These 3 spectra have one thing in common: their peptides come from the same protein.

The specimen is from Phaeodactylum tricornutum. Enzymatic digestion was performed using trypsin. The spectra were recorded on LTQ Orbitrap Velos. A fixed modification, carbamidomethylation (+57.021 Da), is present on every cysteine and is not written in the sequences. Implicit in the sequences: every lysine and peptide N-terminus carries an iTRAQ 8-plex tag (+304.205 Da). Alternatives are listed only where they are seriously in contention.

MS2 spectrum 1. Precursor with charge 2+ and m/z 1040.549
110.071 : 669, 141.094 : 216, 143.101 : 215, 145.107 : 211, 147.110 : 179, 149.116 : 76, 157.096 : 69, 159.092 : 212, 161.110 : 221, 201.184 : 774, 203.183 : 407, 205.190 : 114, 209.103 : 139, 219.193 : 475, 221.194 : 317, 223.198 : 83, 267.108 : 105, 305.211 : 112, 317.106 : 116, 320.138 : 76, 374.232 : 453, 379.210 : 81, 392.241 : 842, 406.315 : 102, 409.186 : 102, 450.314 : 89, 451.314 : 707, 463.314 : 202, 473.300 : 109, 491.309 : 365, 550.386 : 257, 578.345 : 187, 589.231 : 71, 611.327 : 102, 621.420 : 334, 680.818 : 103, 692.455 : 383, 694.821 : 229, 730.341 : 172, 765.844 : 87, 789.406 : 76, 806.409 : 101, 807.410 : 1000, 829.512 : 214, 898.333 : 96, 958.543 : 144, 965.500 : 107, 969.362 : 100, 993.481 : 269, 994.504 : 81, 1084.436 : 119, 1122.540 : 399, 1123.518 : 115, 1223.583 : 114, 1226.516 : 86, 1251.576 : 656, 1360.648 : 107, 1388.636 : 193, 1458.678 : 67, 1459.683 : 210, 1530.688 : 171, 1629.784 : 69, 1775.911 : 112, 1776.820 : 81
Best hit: SVSNDWEEHAAVK, secure
Interpreted peaks: 110.07 imm(H), 159.09 imm(W), 209.10 int(HA), 267.11 int(EH), 305.21 intact tag, 317.11 int(SND), 379.21 int(HAAV), 392.24 b1, 451.31 y1, 463.31 a2, 473.30 b2-H2O, 491.31 b2, 550.39 y2, 578.35 b3, 621.42 y3, 692.46 y4, 694.82 b9++, 730.34 b10++, 789.41 b5-H2O, 807.41 b5, 829.51 y5, 965.50 a6, 993.48 b6, 1122.54 b7, 1223.58 a8, 1251.58 b8, 1388.64 b9, 1459.68 b10, 1530.69 b11, 1629.78 b12

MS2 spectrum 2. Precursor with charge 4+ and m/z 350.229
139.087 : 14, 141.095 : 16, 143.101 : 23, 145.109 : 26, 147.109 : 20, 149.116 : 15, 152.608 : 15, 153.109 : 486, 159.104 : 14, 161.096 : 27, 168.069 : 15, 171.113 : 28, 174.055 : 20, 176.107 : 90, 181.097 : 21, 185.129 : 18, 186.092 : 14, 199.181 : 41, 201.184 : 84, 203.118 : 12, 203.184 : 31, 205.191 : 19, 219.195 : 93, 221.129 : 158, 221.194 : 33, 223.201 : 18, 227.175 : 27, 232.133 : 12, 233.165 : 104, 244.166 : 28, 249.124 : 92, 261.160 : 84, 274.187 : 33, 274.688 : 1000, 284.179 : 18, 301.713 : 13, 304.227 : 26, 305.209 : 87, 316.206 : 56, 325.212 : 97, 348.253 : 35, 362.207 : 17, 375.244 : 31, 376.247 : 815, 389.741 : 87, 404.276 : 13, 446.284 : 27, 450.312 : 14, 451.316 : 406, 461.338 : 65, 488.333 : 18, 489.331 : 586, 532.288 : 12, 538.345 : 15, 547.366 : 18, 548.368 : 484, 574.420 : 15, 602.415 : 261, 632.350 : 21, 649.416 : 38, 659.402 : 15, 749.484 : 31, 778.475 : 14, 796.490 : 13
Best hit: AILFTPK, secure
Interpreted peaks: 199.18 int(IL-CO), 221.13 int(FT-CO), 227.18 int(IL), 233.17 int(LF-CO), 249.12 int(FT), 261.16 int(LF), 274.69 y2++, 305.21 intact tag, 316.21 y3-H2O++, 325.21 y3++, 348.25 a1, 362.21 int(LFT), 376.25 b1, 389.74 y4-H2O++, 446.28 y5-H2O++, 451.32 y1, 461.34 a2, 489.33 b2, 548.37 y2, 574.42 a3, 602.42 b3, 649.42 y3, 749.48 b4, 778.48 y4-H2O, 796.49 y4

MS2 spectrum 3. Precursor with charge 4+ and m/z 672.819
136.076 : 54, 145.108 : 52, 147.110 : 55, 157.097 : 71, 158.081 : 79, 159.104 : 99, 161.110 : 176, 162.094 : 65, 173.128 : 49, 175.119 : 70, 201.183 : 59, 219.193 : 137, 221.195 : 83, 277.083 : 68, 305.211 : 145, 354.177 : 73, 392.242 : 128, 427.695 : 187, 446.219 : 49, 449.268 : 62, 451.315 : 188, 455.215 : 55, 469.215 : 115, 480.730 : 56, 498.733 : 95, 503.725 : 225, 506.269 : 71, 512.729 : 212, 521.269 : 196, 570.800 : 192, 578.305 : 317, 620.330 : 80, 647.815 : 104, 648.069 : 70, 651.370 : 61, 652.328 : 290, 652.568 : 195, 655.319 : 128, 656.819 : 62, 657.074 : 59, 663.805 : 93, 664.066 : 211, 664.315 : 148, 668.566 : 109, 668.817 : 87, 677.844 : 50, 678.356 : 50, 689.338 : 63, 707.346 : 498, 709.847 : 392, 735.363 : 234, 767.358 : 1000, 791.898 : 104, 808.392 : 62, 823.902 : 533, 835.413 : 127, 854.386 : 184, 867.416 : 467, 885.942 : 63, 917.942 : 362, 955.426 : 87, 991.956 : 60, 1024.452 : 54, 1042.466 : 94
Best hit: SGEEM[+15.9949]TSLDDYVGRM[+15.9949]DDK, secure
Interpreted peaks: 136.08 imm(Y), 157.10 int(VG), 277.08 int(EM[+15.9949]), 305.21 intact tag, 392.24 b1, 449.27 b2, 451.32 y1, 521.27 y6++, 570.80 y7++, 578.31 b3, 620.33 y8-CH4SO++, 652.33 y8++, 656.82 precursor-CH4SO++++, 657.07 precursor-CH4SO++++ M+1, 668.57 precursor-NH3++++, 668.82 precursor-NH3++++ M+1, 677.84 y9-CH4SO++, 689.34 b4-H2O, 707.35 b4, 709.85 y9++, 735.36 y10-CH4SO++, 767.36 y10++, 791.90 y11-CH4SO++, 823.90 y11++, 835.41 y12-CH4SO++, 854.39 b5, 867.42 y12++, 885.94 y13-CH4SO++, 917.94 y13++, 955.43 b6, 1024.45 b7-H2O, 1042.47 b7

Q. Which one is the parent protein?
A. Heat shock protein 90 (Q5DK78).

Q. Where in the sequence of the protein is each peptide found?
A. SVSNDWEEHAAVK (267-279), AILFTPK (291-297), SGEEMTSLDDYVGRMDDK (424-441).

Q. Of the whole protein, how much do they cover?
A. The peptides cover 38 of the 571 residues, i.e. 7%.